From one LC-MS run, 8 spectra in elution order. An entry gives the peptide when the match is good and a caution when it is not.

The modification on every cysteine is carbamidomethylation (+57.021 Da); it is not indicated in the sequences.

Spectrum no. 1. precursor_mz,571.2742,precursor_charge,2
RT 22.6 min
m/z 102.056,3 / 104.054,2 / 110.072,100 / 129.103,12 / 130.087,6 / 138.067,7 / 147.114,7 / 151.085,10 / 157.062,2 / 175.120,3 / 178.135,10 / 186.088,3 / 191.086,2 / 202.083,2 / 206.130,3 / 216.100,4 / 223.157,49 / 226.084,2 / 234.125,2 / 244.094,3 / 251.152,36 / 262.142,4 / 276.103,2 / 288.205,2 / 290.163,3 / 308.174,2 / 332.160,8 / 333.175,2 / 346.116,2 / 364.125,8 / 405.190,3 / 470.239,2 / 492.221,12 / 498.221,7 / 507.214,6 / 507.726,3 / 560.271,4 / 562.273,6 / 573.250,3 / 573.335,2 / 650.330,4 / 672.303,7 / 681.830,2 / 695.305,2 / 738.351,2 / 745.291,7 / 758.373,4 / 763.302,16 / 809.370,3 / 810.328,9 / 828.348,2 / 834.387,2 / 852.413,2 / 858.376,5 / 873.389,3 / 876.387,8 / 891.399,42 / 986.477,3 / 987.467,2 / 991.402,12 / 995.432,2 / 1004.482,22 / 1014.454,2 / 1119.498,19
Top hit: HLGLNDHADK, carrying a sodium ion in place of a proton (+21.982 Da) at an undetermined site, high
Interpreted peaks: 110.072 imm H, 223.157 a2, 891.399 y8, 251.152 b2, 1004.482 y9, 129.103 y1-H2O, 147.114 y1, 498.221 b9^2, 672.303 b6, 130.087 y1-NH3, 562.273 p-H2O^2, 262.142 y2, 809.370 b7, 873.389 y8-H2O, 986.477 y9-H2O, 405.190 b7^2, 290.163 b3-H2O, 995.432 b9, 333.175 y3, 346.116 int D[Cation:Na]HA, 470.239 y4, 308.174 b3, 987.467 y9-NH3

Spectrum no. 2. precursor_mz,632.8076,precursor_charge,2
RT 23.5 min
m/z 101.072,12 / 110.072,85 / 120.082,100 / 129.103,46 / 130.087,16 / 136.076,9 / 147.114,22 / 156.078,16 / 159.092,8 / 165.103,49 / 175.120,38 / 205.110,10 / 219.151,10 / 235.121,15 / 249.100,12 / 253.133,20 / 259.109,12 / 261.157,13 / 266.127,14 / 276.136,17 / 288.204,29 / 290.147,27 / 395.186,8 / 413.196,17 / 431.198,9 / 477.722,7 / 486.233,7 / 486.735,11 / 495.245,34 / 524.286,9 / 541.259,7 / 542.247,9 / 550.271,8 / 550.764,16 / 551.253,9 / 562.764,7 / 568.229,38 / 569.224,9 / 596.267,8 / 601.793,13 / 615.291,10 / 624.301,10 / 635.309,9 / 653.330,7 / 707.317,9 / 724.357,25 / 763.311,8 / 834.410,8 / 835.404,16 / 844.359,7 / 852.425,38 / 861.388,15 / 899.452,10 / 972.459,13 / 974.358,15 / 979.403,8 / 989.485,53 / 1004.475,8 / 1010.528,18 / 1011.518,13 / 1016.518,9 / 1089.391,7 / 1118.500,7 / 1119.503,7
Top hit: FQHQAELQNK and a sodium ion in place of a proton (+21.982 Da), position not fixed by the fragments, high
Interpreted peaks: 120.082 imm F, 110.072 imm H, 989.485 y8, 129.103 y1-H2O, 852.425 y7, 495.245 y8^2, 724.357 y6, 147.114 y1, 276.136 b2, 413.196 b3, 835.404 y7-NH3, 550.764 y9-NH3^2, 130.087 y1-NH3, 266.127 int QH, 972.459 y8-NH3, 261.157 y2, 259.109 b2-NH3, 101.072 imm Q, 486.735 y8-NH3^2, 624.301 p-NH3^2, 550.271 y9-H2O^2, 395.186 b3-H2O, 763.311 b6, 834.410 y7-H2O, 653.330 y5, 1119.503 b9 M+1, 1118.500 b9, 541.259 b4

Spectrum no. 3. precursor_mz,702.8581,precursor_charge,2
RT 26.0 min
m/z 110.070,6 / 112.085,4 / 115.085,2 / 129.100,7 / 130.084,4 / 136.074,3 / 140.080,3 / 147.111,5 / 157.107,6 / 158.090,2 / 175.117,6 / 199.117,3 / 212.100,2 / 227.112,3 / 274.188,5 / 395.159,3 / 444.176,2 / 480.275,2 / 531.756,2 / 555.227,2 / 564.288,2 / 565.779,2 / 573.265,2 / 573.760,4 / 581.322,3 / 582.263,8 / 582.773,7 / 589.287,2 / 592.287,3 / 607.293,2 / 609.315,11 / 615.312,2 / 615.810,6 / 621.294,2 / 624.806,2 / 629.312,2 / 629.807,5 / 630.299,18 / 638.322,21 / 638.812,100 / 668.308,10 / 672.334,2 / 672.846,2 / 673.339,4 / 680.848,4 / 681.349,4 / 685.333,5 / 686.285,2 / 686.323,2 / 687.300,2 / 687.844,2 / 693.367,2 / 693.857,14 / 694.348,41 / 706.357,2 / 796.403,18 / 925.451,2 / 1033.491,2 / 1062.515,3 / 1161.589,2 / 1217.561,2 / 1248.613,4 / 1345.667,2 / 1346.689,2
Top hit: no confident match

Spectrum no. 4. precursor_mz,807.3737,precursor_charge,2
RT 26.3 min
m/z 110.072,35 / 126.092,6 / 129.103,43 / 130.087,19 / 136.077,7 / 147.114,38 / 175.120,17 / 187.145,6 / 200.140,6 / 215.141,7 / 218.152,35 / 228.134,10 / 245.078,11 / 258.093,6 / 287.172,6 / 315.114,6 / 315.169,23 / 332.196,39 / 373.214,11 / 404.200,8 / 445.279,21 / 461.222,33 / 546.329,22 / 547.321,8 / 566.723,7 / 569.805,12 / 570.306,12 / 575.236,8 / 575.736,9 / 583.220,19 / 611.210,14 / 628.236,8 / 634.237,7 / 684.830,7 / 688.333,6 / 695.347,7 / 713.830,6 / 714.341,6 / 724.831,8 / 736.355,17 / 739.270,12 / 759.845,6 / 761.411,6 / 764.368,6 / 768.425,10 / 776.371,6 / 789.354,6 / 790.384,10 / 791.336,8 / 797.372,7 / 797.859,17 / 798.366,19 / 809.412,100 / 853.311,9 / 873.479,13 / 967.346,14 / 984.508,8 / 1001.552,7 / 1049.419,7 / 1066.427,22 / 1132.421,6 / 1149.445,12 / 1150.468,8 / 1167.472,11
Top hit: DENDHQNNVTLNAK as its M+2 isotope, high
Modified residues: none | Residues whose order the peaks leave open: D1-E2, N3-D4, N8-V9
Interpreted peaks: 129.103 y1-H2O, 332.196 y3, 147.114 y1, 218.152 y2, 110.072 imm H, 315.169 y3-NH3, 546.329 y5, 1066.427 b9, 445.279 y4, 130.087 y1-NH3, 798.366 p-NH3^2 M+1, 797.859 p-NH3^2, 611.210 b5, 873.479 y8, 570.306 y10^2 M+1, 739.270 b6, 569.805 y10^2, 1167.472 b10, 245.078 b2, 228.134 int LN, 853.311 b7, 575.736 b10-H2O^2 M+1, 575.236 b10-H2O^2, 984.508 y9-NH3, 797.372 p-H2O^2, 215.141 int TL, 1001.552 y9, 187.145 int TL-CO, 200.140 y2-H2O

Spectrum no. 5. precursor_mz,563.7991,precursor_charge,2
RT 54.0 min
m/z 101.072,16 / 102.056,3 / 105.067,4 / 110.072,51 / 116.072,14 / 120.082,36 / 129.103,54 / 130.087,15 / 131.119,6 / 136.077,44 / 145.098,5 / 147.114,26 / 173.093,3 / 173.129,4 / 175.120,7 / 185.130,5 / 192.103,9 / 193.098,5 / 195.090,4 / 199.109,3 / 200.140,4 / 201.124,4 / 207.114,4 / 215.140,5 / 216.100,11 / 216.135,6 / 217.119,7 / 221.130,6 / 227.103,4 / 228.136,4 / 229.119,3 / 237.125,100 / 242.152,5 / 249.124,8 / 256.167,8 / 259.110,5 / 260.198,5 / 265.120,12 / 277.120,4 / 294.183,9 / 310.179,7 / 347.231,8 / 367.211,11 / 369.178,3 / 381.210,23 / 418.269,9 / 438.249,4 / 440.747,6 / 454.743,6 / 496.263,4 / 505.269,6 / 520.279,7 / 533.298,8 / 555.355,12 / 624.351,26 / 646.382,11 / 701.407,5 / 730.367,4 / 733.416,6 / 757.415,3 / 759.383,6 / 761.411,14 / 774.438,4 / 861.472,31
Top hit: TYSQLDASLK as its M+1 isotope, very high
Modified residues: none | Residues whose order the peaks leave open: T1-Y2
Interpreted peaks: 237.125 a2, 129.103 y1-H2O, 136.077 imm Y, 861.472 y8, 147.114 y1, 101.072 imm Q, 130.087 y1-NH3, 265.120 b2, 646.382 y6, 418.269 y4, 533.298 y5, 347.231 y3, 260.198 y2, 774.438 y7, 757.415 y7-NH3

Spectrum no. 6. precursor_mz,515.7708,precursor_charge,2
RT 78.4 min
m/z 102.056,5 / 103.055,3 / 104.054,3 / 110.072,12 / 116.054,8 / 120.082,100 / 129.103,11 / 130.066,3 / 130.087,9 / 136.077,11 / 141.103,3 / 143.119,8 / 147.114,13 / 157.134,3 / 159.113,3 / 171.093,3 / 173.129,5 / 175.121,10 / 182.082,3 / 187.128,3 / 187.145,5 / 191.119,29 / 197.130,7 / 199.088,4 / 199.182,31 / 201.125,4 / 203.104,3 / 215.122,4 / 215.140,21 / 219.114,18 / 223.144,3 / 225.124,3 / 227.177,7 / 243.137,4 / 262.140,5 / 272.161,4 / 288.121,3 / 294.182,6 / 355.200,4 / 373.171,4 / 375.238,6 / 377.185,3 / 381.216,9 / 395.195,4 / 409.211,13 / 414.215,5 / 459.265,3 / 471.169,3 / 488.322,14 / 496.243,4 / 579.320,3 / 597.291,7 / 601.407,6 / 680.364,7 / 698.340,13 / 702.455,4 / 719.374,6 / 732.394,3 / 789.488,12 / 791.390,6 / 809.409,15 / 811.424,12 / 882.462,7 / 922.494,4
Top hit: FALTTDSFK as its M+1 isotope, very high
Modified residues: none | Residues whose order the peaks leave open: none
Interpreted peaks: 120.082 imm F, 191.119 a2, 215.140 int LT, 219.114 b2, 698.340 y6, 147.114 y1, 811.424 y7, 129.103 y1-H2O, 130.087 y1-NH3, 381.216 y3, 597.291 y5, 197.130 int LT-H2O, 882.462 y8, 294.182 y2, 187.145 int LT-CO, 496.243 y4, 203.104 int TT

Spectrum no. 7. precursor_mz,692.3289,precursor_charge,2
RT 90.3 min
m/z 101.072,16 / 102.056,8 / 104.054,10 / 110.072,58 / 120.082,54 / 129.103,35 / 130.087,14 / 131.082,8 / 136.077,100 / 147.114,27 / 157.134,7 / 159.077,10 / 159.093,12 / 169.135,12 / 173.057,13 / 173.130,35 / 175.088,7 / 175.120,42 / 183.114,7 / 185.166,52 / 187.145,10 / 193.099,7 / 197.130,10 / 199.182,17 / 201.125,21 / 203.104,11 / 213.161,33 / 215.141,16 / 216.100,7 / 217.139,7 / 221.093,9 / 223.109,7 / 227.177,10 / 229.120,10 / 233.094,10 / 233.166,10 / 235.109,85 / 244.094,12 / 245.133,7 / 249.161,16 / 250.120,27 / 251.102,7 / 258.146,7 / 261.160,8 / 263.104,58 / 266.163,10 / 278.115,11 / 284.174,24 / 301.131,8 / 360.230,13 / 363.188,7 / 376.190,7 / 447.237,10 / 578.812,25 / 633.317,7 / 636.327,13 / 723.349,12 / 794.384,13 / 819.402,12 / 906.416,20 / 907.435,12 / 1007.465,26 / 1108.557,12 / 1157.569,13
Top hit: DFLTSGEWYHK as its M+1 isotope, very high
Modified residues: none | Residues whose order the peaks leave open: D1-F2, S5-E7
Interpreted peaks: 136.077 imm Y, 235.109 a2, 263.104 b2, 110.072 imm H, 120.082 imm F, 129.103 y1-H2O, 147.114 y1, 1007.465 y8, 284.174 y2, 906.416 y7, 215.141 int LT, 130.087 y1-NH3, 159.093 imm W, 197.130 int LT-H2O, 187.145 int LT-CO, 447.237 y3, 233.166 int FL-CO, 266.163 y2-H2O, 301.131 int YH, 102.056 imm E, 261.160 int FL, 633.317 y4, 376.190 b3

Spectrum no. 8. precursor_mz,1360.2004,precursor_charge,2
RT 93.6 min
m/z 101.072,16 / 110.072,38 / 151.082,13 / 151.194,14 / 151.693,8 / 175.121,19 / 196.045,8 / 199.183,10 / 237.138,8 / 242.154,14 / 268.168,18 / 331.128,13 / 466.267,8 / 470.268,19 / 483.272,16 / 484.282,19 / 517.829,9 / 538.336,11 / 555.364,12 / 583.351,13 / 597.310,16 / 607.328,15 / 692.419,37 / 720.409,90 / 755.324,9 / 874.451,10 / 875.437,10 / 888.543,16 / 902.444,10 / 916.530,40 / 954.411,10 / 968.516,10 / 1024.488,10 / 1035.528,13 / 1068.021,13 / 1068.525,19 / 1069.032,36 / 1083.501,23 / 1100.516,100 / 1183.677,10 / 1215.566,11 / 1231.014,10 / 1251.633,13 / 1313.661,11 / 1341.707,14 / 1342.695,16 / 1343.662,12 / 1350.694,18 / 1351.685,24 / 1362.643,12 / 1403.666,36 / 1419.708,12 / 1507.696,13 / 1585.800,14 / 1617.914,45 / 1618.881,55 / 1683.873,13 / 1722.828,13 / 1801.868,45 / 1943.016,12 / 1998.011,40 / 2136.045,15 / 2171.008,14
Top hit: LLGAEVHPVPAVAFTDPENYNHQAK as its M+2 isotope, high
Modified residues: none | Residues whose order the peaks leave open: L1-E5, P8-V9, P10-V12, A13-T15, P17-Y20, H22-K25
Interpreted peaks: 1100.516 y9, 720.409 b7, 1801.868 y16, 1998.011 y18, 916.530 b9, 110.072 imm H, 1069.032 y19^2 M+2, 1083.501 y9-NH3, 1068.525 y19^2 M+1, 484.282 b5, 1350.694 p-NH3^2, 268.168 int VPA, 597.310 y5, 483.272 y4, 101.072 imm Q, 242.154 int LGA, 1068.021 y19^2, 583.351 b6, 1215.566 y10, 1183.677 b12, 199.183 a2, 466.267 b5-H2O

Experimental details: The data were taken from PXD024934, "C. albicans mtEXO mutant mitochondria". In terms of species, the sample is from Candida albicans. Experimental condition: material: isolated mitochondria; extract: FASP trypsin digest. Enzyme used for proteolysis: trypsin. These are HCD spectra acquired on LTQ Orbitrap Elite.